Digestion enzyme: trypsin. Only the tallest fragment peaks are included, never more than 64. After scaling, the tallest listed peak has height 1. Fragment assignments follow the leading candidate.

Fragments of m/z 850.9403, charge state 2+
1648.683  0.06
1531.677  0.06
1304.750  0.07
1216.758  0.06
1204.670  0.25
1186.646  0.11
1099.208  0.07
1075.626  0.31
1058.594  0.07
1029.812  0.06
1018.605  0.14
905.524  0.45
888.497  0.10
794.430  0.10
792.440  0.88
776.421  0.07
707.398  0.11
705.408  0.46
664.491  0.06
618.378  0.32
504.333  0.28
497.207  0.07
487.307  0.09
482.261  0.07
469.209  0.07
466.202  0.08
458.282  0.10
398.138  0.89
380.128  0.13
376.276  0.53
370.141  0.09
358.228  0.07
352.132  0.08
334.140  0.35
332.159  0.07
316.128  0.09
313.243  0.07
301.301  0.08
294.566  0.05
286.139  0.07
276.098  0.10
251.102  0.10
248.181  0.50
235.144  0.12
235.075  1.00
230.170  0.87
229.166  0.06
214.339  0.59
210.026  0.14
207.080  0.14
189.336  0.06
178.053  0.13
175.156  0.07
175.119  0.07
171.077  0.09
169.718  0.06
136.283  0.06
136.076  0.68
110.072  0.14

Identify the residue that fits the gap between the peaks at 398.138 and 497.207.
The spacing comes out at 99.069. That corresponds to valine (V), residue mass 99.068.

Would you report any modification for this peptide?
Yes. To report: oxidation on M1 and a TMT 6/10/11-plex tag on K13.

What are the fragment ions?
y1+ +K(tmt) (376.276), y2+ +Q (504.333), y3+ +N (618.378), y4+ +S (705.408), y5+ +S (792.440), y6+ +L (905.524), y7+ +L (1018.605), y8+ +G (1075.626), y9+ +E (1204.670), b2+ +M(ox)S (235.075), b3+ +Y (398.138), b4+ +V (497.207), y2-NH3+ (487.307), y6-NH3+ (888.497), y8-NH3+ (1058.594), b2-CH4SO+ (171.077), b3-CH4SO+ (334.140), b3-H2O+ (380.128), a2+ (207.080), a3+ (370.141), a4+ (469.209), int SY (251.102), int VEG (286.139), imm(Y) (136.076), intact tag (230.170)

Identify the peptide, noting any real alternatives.
M(ox)SYVEGLLSSNQK(tmt)
Estimated confidence: 0.99

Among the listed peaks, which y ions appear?
y1, y2, y3, y4, y5, y6, y7, y8 and y9.

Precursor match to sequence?
Theory gives m/z 850.9400; the error is then +0.4 ppm.